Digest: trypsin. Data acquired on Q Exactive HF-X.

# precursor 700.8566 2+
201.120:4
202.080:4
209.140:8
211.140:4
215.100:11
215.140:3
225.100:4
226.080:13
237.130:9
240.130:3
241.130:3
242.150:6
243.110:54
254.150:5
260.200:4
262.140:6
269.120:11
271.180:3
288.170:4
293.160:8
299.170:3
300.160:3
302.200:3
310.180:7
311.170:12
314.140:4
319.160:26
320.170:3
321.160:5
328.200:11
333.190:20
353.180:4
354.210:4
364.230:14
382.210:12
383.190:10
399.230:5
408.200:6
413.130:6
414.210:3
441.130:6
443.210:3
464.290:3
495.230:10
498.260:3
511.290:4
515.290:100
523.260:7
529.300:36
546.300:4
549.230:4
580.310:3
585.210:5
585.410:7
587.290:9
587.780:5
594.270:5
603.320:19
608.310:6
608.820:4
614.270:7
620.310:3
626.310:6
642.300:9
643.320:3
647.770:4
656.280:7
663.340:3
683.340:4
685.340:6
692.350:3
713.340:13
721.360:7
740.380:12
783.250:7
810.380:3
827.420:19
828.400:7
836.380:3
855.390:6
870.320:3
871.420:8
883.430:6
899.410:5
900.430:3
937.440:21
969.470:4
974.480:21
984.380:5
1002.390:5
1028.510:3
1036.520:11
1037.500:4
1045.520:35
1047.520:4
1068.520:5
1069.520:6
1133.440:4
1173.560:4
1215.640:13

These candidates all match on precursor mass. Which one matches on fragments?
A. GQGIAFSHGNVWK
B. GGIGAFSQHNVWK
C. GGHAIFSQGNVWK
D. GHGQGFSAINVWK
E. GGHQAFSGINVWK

GQGIAFSHGNVWK (A). Ion matches (b and y): 14 for A, 8 for B, 5 for C, 4 for D and 4 for E.

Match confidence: 99%
Peak assignments:
* 333.19 = y2+ +WK
* 546.30 = y4+ +NV
* 603.32 = y5+ +G
* 740.38 = y6+ +H
* 827.42 = y7+ +S
* 414.21 = y7++
* 974.48 = y8+ +F
* 1045.52 = y9+ +A
* 523.26 = y9++
* 1215.64 = y11+ +GI
* 608.31 = y11++
* 243.11 = b3+ +GQG
* 969.47 = b10+
* 1068.52 = b11+ +V
* 810.38 = y7-NH3+
* 1028.51 = y9-NH3+
* 663.34 = y12-H2O++
* 225.10 = b3-H2O+
* 226.08 = b3-NH3+
* 643.32 = b7-H2O+
* 692.35 = precursor-NH3++
* 242.15 = int GIA
* 299.17 = int QGI
* 408.20 = int HGNV
* 1069.52 = b11+ iso1